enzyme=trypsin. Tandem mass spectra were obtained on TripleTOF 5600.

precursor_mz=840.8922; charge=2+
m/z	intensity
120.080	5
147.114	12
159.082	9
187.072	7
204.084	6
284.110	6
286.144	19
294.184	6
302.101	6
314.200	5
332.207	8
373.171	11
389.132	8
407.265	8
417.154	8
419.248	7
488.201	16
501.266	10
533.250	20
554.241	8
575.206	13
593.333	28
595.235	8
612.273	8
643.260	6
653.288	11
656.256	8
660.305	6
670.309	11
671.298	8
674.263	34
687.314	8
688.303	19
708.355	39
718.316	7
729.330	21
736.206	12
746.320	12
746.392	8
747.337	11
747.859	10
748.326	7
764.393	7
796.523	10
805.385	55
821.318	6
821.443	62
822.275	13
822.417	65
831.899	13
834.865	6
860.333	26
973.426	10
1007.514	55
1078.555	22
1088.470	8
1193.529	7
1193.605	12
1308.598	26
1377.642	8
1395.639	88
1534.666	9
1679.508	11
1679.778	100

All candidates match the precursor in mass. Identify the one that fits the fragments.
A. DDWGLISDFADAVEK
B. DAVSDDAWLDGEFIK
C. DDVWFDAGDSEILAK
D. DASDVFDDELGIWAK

Candidate B.

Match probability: 99%
Marked peaks:
120.080 → imm F
147.114 → y1
187.072 → b2
286.144 → b3
302.101 → int DDA
373.171 → b4
389.132 → int SDDA
407.265 → y3
488.201 → b5
593.333 → y5
656.256 → b7-H2O
674.263 → b7
708.355 → y6
747.859 → y13^2
821.443 → y7
831.899 → precursor-H2O^2
860.333 → b8
973.426 → b9
1007.514 → y8
1078.555 → y9
1088.470 → b10
1193.605 → y10
1308.598 → y11
1377.642 → y12-H2O
1395.639 → y12
1534.666 → b14